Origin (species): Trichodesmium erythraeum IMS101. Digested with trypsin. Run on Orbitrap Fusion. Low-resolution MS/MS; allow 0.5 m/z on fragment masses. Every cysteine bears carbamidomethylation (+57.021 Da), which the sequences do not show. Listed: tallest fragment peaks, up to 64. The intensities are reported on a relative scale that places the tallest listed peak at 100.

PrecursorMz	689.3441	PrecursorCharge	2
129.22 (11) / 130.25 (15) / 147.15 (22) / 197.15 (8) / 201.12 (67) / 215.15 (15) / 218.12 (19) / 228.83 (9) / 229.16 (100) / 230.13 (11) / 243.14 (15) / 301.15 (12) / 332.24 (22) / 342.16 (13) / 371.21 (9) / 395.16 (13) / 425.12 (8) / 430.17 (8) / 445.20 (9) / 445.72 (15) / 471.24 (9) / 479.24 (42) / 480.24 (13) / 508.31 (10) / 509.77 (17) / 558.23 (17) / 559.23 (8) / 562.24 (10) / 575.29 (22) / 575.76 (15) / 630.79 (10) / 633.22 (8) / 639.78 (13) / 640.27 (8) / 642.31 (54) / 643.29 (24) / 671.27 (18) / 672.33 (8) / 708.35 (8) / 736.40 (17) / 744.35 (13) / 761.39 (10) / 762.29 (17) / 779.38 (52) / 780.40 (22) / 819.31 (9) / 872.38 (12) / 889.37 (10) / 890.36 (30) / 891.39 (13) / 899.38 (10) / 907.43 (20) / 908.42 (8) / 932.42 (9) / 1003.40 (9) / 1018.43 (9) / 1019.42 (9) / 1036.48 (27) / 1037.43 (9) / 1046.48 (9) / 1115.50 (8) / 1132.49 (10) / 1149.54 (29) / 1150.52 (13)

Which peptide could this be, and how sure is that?
VELEQHYFNAK, 0.99

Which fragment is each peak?
147.15 -> y1; 201.12 -> a2; 218.12 -> y2; 229.16 -> b2; 332.24 -> y3; 342.16 -> b3; 471.24 -> b4; 479.24 -> y4; 480.24 -> y4 isotope; 575.29 -> y9++; 639.78 -> y10++; 642.31 -> y5; 643.29 -> y5 isotope; 708.35 -> a6; 736.40 -> b6; 779.38 -> y6; 780.40 -> y6 isotope; 899.38 -> b7; 907.43 -> y7; 908.42 -> y7 isotope; 1036.48 -> y8; 1037.43 -> y8 isotope; 1046.48 -> b8; 1132.49 -> y9-NH3 or a9; 1149.54 -> y9; 1150.52 -> y9 isotope

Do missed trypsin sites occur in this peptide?
No.

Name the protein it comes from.
UDP-sulfoquinovose synthase (Tery_0398, Q119G0), residues 332 to 342.

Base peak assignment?
Assignment for m/z 229.16: b2, i.e. the first 2 residues (VE), charge 1+.

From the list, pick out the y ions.
y1, y2, y3, y4, y5, y6, y7, y8, y9 and y10.